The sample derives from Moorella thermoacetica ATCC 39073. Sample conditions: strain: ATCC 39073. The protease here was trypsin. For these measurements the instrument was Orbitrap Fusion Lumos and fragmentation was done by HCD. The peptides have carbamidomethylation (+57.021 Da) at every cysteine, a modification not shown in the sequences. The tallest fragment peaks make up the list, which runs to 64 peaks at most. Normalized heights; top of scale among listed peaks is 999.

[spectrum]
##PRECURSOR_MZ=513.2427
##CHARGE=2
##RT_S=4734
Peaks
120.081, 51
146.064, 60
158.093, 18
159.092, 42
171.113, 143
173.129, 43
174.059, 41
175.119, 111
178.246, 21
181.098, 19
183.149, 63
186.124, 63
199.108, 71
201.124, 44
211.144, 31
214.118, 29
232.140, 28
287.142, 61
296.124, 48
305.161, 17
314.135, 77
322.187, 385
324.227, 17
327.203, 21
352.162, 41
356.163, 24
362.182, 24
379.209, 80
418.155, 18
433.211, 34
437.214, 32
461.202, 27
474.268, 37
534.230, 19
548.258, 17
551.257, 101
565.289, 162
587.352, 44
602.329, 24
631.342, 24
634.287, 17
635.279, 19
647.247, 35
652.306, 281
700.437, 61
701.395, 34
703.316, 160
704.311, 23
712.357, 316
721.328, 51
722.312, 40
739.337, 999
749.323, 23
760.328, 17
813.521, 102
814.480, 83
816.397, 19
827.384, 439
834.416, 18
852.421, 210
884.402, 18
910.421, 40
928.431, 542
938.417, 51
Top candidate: [+42.0106]-MISTNDFR
Match confidence: high, 99%
Modifications: acetylation on the N-terminus; Formula: C43H68N12O15S; Intensity explained: 45%; Bonds covered: 7 of 7; Source protein: Elongation factor P (efp, Q2RI92); Location: 1-8; Taxon: Moorella thermoacetica; Neutral mass: 1024.471 Da
Peaks accounted for: 175.119 (y(1)); 322.187 (y(2)); 437.214 (y(3)); 551.257 (y(4)); 652.306 (y(5)); 739.337 (y(6)); 852.421 (y(7)); 174.059 (b(1)); 287.142 (b(2)); 158.093 (y(1)-NH3); 305.161 (y(2)-NH3); 534.230 (y(4)-NH3); 635.279 (y(5)-NH3); 721.328 (y(6)-H2O); 722.312 (y(6)-NH3); 834.416 (y(7)-H2O); 356.163 (b(3)-H2O); 146.064 (a(1)); 173.129 (internal IS-CO); 201.124 (internal IS); 418.155 (internal STND); 120.081 (F immonium)
Likely co-fragmented peptide: NVLLIALDR [z=2] - 214.118 (b(2)); 327.203 (b(3)); 474.268 (y(4)); 587.352 (y(5)); 700.437 (y(6)); 813.521 (y(7))